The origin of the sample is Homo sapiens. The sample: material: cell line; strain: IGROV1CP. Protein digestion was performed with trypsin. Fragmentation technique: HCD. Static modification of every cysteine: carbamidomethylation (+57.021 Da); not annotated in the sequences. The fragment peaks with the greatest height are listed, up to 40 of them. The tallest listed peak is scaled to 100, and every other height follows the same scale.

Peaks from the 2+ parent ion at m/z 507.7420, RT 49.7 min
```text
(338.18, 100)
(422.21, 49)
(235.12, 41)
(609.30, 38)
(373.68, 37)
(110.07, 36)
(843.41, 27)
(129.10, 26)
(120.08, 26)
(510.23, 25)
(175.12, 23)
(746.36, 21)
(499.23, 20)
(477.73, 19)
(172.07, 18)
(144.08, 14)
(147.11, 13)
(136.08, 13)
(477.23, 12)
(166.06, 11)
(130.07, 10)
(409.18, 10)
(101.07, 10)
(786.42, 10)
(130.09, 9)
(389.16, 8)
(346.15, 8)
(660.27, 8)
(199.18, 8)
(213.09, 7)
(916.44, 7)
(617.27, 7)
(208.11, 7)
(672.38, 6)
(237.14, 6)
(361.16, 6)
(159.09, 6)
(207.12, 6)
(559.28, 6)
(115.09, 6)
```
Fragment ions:
175.12 y1
338.18 y2
510.23 y4
609.30 y5
746.36 y6
373.68 y6++
843.41 y7
422.21 y7++
172.07 b1
389.16 b3-NH3
660.27 b6-NH3
144.08 a1
499.23 precursor-NH3++
207.12 internal PH-CO
235.12 internal PH
237.14 internal HV
409.18 internal HVGD
101.07 immonium Q
110.07 immonium H
136.08 immonium Y
Assignment: (carb)-QPHVGDYR, 0.99
PTMs: carbamylation on the N-terminus | Monoisotopic mass: 1013.4679 Da | Error: +1.5 ppm | Source protein: Proteasome activator complex subunit 1 (PSME1, Q06323) | Protein's organism: Homo sapiens | Precursor neutral mass: 1013.469 Da